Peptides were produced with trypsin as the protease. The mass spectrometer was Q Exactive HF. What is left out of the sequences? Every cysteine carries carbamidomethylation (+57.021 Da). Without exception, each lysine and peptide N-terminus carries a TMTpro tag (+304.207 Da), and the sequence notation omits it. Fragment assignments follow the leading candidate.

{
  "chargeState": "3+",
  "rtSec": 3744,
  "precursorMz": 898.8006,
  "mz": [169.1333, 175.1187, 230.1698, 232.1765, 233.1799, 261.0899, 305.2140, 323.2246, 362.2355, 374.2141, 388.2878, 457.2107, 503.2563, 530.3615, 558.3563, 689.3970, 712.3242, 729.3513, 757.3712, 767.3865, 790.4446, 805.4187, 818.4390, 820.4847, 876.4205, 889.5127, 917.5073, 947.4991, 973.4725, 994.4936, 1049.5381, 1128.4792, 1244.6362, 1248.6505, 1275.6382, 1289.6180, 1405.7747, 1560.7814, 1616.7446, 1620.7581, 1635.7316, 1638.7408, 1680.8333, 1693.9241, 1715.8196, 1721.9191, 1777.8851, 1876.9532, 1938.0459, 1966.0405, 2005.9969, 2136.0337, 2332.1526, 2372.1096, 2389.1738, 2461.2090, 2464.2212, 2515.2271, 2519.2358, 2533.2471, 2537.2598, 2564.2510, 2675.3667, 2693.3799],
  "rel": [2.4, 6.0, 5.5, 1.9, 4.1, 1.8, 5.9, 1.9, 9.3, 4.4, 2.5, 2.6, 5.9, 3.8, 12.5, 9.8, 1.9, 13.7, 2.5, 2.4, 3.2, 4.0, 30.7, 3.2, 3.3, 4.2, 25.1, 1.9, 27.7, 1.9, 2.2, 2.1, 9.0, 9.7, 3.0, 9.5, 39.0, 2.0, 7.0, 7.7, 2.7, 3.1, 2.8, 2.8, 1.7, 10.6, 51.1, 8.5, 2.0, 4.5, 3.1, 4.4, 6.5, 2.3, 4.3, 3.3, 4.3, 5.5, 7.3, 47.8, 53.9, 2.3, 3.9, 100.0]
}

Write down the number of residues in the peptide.
It has 18 residues.

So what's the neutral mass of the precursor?
Take the m/z, subtract 1.00728, multiply what remains by 3, and you get 2693.380 Da.

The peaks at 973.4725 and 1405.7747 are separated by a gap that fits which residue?
It works out to 432.3022, which fits lysine (K) with a TMTpro tag (residue mass 432.3021).

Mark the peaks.
175.1187	y1 +R
374.2141	y3 +QA
503.2563	y4 +E
729.3513	y6 +PE
876.4205	y7 +F
973.4725	y8 +P
1405.7747	y9 +K
1680.8333	y11 +CD
1777.8851	y12 +P
1876.9532	y13 +V
2005.9969	y14 +E
362.2355	b1 +G
558.3563	b3 +PV
689.3970	b4 +M
818.4390	b5 +E
917.5073	b6 +V
1289.6180	b9 +PCD
1721.9191	b10 +K
1966.0405	b12 +PF
712.3242	y6-NH3
994.4936	y14-H2O(2+)
530.3615	a3
790.4446	a5
889.5127	a6
1693.9241	a10
1938.0459	a12
261.0899	internal ME
457.2107	internal PVME
805.4187	internal PCDK
1049.5381	internal PCDKPF
305.2140	whole tag

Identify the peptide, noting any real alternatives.
GPVMEVPCDKPFPEEQAR
Certainty: 99%
Close rivals: none

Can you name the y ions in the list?
y1, y3, y4, y6, y7, y8, y9, y11, y12, y13 and y14.

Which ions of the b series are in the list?
b1, b3, b4, b5, b6, b9, b10 and b12.

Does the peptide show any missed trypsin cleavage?
Missed sites: 0.